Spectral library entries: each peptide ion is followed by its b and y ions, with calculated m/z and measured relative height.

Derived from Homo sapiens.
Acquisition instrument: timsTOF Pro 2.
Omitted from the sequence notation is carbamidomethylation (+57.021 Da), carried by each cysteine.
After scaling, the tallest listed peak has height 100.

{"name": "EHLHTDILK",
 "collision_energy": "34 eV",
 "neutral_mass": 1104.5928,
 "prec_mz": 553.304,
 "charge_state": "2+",
 "mz_array": [260.197, 267.109, 380.193, 726.414, 839.499, 846.410, 959.495],
 "intensity_array": [88, 74, 56, 85, 100, 41, 9],
 "assignment": ["y2+", "b2+", "b3+", "y6+", "y7+", "b7+", "b8+"]}

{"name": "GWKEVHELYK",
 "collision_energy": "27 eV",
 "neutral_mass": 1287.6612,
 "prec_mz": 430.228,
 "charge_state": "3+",
 "mz_array": [310.176, 423.260, 433.711, 459.240, 490.253, 501.246, 523.287, 552.303, 689.362, 737.373, 788.430, 917.473, 979.500],
 "intensity_array": [71, 100, 70, 92, 57, 69, 94, 89, 60, 76, 46, 69, 50],
 "assignment": ["y2+", "y3+", "b7++", "y7++", "b8++", "b4+", "y8++", "y4+", "y5+", "b6+", "y6+", "y7+", "b8+"]}

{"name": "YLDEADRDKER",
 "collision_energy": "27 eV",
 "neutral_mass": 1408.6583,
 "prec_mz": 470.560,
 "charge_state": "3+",
 "mz_array": [277.155, 352.196, 432.257, 445.228, 509.749, 567.263, 623.805, 707.288, 818.411, 889.449, 978.416],
 "intensity_array": [15, 17, 16, 17, 39, 100, 36, 12, 7, 12, 5],
 "assignment": ["b2+", "y5++", "y3+", "y7++", "y8++", "y9++", "y10++", "b6+", "y6+", "y7+", "b8+"]}

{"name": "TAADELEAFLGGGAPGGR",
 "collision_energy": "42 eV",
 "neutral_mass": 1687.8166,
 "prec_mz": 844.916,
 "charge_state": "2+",
 "mz_array": [359.156, 386.215, 457.252, 488.199, 514.273, 571.295, 601.283, 628.316, 730.325, 741.400, 801.362, 888.469, 948.431, 959.506, 1061.515, 1088.548, 1118.536, 1201.632, 1232.579, 1303.616, 1330.675, 1445.702, 1516.739],
 "intensity_array": [32, 39, 28, 74, 32, 19, 25, 39, 30, 68, 100, 39, 41, 22, 72, 23, 43, 19, 10, 29, 25, 10, 9],
 "assignment": ["b4+", "y4+", "y5+", "b5+", "y6+", "y7+", "b6+", "y8+", "b7+", "y9+", "b8+", "y10+", "b9+", "y11+", "b10+", "y12+", "b11+", "y13+", "b13+", "b14+", "y14+", "y15+", "y16+"]}

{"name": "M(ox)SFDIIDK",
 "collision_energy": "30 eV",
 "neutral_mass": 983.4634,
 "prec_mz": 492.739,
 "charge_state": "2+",
 "mz_array": [262.140, 375.224, 382.143, 488.308, 603.335, 750.403, 837.435],
 "intensity_array": [43, 7, 50, 84, 79, 16, 100],
 "assignment": ["y2+", "y3+", "b3+", "y4+", "y5+", "y6+", "y7+"]}

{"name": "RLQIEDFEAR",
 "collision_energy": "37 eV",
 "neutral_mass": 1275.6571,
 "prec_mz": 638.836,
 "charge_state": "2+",
 "mz_array": [246.156, 375.199, 511.335, 522.267, 637.294, 640.378, 755.405, 766.337, 879.421, 902.473, 1007.479, 1031.516, 1102.553, 1120.563],
 "intensity_array": [20, 12, 35, 100, 32, 4, 53, 56, 15, 13, 31, 43, 70, 5],
 "assignment": ["y2+", "y3+", "b4+", "y4+", "y5+", "b5+", "b6+", "y6+", "y7+", "b7+", "y8+", "b8+", "b9+", "y9+"]}

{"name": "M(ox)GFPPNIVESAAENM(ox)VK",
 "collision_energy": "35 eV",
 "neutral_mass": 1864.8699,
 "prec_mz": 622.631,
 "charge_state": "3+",
 "mz_array": [352.133, 507.260, 660.281, 707.339, 709.353, 773.365, 778.376, 865.408, 872.433, 994.451, 1093.519],
 "intensity_array": [52, 56, 74, 100, 36, 77, 24, 41, 54, 46, 77],
 "assignment": ["b3+", "y4+", "b6+", "y6+", "y13++", "b7+", "y7+", "y8+", "b8+", "y9+", "y10+"]}

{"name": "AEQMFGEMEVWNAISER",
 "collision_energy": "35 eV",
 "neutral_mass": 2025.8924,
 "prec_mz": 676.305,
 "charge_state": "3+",
 "mz_array": [329.146, 391.194, 438.222, 460.186, 504.278, 575.315, 689.358, 784.364, 875.437, 913.914, 924.359, 974.505, 1053.402, 1103.548, 1152.470, 1234.589],
 "intensity_array": [38, 68, 91, 65, 65, 50, 58, 74, 90, 100, 19, 41, 44, 18, 31, 31],
 "assignment": ["b3+", "y3+", "y7++", "b4+", "y4+", "y5+", "y6+", "y13++", "y7+", "y15++", "b8+", "y8+", "b9+", "y9+", "b10+", "y10+"]}

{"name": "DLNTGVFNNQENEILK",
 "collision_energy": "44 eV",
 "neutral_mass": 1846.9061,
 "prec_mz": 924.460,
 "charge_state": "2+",
 "mz_array": [229.118, 260.197, 343.161, 373.281, 444.209, 501.230, 600.299, 616.366, 745.409, 747.367, 861.410, 873.468, 987.511, 1101.553, 1248.622, 1347.690, 1404.712, 1619.802],
 "intensity_array": [59, 96, 77, 100, 94, 88, 69, 69, 76, 51, 12, 90, 73, 50, 43, 10, 36, 59],
 "assignment": ["b2+", "y2+", "b3+", "y3+", "b4+", "b5+", "b6+", "y5+", "y6+", "b7+", "b8+", "y7+", "y8+", "y9+", "y10+", "y11+", "y12+", "y14+"]}

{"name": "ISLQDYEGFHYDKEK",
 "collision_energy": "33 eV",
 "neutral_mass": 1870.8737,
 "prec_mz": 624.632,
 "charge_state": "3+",
 "mz_array": [404.250, 483.738, 557.293, 658.301, 682.341, 715.815, 779.844, 836.386, 879.902, 1023.489, 1152.532, 1315.595],
 "intensity_array": [89, 55, 49, 100, 43, 41, 36, 49, 37, 41, 27, 26],
 "assignment": ["y3+", "y7++", "b5+", "y10++", "y5+", "y11++", "y12++", "y13++", "y14++", "y8+", "y9+", "y10+"]}